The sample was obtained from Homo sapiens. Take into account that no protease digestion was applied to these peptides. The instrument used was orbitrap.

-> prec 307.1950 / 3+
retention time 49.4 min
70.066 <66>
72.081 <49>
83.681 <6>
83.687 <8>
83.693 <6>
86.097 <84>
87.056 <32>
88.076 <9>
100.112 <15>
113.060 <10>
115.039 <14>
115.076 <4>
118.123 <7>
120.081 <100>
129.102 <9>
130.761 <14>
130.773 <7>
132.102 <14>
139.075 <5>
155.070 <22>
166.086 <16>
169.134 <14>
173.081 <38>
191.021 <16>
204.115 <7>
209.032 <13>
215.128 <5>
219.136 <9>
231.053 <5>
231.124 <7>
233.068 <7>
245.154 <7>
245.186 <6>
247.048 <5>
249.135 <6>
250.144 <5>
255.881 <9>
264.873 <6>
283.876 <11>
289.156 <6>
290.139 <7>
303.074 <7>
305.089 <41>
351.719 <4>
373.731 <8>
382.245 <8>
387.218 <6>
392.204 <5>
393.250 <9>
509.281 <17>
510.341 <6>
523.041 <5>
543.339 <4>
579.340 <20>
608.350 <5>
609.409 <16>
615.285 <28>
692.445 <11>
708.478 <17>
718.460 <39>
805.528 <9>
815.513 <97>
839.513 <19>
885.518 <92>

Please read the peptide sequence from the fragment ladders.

Precursor m/z = 307.1950, charge = 3+, neutral mass = 918.563 Da.

y ladder (C-terminus first), start = water + proton (19.018):
y1 132.102: +113.084 = L/I
y2 245.186: +113.084 = L/I
y3 382.245: +137.059 = H
y4 510.341: +128.096 = K
y5 609.409: +99.068 = V
y6 708.478: +99.069 = V
y7 805.528: +97.050 = P
Final y -> MH+: 114.04 = N

Result: NPVVKHLL, 918.565 Da (calculated). The ladders do not distinguish L from I.

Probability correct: 99%
Fragment annotation:
* 132.10 = y1 +L
* 245.19 = y2 +L
* 382.25 = y3 +H
* 510.34 = y4 +K
* 609.41 = y5 +V
* 708.48 = y6 +V
* 805.53 = y7 +P
* 87.06 = a1
* 70.07 = imm(P)
* 72.08 = imm(V)
* 86.10 = imm(L/I)